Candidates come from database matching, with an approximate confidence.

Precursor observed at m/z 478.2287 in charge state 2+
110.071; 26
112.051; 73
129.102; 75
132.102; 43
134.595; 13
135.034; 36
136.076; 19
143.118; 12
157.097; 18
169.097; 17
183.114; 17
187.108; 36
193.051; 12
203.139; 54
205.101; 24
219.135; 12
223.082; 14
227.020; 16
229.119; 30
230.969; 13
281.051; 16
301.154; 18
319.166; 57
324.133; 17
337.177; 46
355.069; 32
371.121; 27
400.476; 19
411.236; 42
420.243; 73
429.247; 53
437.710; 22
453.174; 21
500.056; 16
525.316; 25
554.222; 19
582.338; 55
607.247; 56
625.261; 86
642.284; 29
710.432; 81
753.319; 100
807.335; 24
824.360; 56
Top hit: GHEETAQAI 99%
Molecular formula: C39H62N12O16 | Theoretical neutral mass: 954.4407 Da | Precursor error: +2.3 ppm | Bonds covered: 6 of 8 | Organism: Homo sapiens | Measured neutral mass: 954.443 Da | Stretches of unproven order: G1-E3
Explained peaks: 753.319 b7, 625.261 b6, 607.247 b6-H2O, 824.360 b8, 203.139 y2, 132.102 y1, 110.071 immonium H, 807.335 b8-NH3, 453.174 b4, 554.222 b5, 301.154 int(TAQ), 324.133 b3

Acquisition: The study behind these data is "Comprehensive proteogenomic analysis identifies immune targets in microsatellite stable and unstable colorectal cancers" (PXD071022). This one is from Homo sapiens. Recorded for this sample: material: primary tumor tissue (colon); clinical group: colorectal adenocarcinoma; extract: HLA class I peptides (W6/32 immunoprecipitation). The samples were not digested with a protease. The mass spectrometer was Orbitrap Ascend.